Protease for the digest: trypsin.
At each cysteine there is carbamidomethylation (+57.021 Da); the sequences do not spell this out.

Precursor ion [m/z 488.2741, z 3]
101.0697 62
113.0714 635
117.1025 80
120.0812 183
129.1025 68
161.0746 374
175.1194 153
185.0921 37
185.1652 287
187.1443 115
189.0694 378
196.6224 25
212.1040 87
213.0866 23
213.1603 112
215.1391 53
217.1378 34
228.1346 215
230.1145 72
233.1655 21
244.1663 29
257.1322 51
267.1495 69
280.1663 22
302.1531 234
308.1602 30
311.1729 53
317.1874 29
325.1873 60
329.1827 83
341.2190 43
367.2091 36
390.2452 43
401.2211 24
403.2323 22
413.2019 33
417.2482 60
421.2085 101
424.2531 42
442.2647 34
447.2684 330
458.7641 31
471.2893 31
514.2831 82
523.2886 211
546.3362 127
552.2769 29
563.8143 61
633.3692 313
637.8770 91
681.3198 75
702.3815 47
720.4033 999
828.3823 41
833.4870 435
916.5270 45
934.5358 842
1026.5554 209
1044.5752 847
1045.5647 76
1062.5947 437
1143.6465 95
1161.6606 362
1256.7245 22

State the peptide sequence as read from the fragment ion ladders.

The precursor m/z of 488.2741 at charge 3+ translates to a neutral mass of 1461.800 Da.

The y series is read from the C-terminus and starts from water plus a proton (19.018):
y1 175.1194: +156.1016 = R
y3 390.2452: +215.1258 = a gap that could be K + S
y4 447.2684: +57.0232 = G
y5 546.3362: +99.0678 = V
y6 633.3692: +87.0330 = S
y7 720.4033: +87.0341 = S
y8 833.4870: +113.0837 = L/I
y9 934.5358: +101.0488 = T
y10 1062.5947: +128.0589 = Q
y11 1161.6606: +99.0659 = V
Spacing between the final y ion and MH+: 301.15 = an open gap

b series (read from the N-terminus; start 1.007, a proton):
b2 189.0694: +188.0621 = a gap that could be G + M, or S + T
b3 302.1531: +113.0837 = L/I
b4 401.2211: +99.0680 = V

From these steps alone: (188.0621 Da)LVQTLSSVG(215.1258 Da)R. Each L may be isoleucine.

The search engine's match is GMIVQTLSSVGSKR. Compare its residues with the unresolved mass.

Gap 188.0621 -> GM (188.062)
Gap 215.1258 -> SK (215.127)
The whole peptide comes to 1461.797 Da, against 1461.800 measured.

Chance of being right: 0.99
Fragment ions:
- immonium Q, 101.0697
- a(2), 161.0746
- y(1), 175.1194
- int IV-CO, 185.1652
- int TL-CO, 187.1443
- b(2), 189.0694
- int QT-H2O, 212.1040
- int IV, 213.1603
- int TL, 215.1391
- int VQ, 228.1346
- int QT, 230.1145
- b(3), 302.1531
- int VQT-H2O, 311.1729
- y(6)++, 317.1874
- int VQT, 329.1827
- int IVQ, 341.2190
- y(3), 390.2452
- b(4), 401.2211
- y(8)++, 417.2482
- int IVQT, 442.2647
- y(4), 447.2684
- y(9)-H2O++, 458.7641
- y(10)-NH3++, 523.2886
- y(5), 546.3362
- y(6), 633.3692
- y(12)++, 637.8770
- y(7), 720.4033
- y(8), 833.4870
- y(9)-H2O, 916.5270
- y(9), 934.5358
- y(10)-H2O, 1044.5752
- y(10)-NH3, 1045.5647
- y(10), 1062.5947
- y(11)-H2O, 1143.6465
- y(11), 1161.6606
- y(12)-H2O, 1256.7245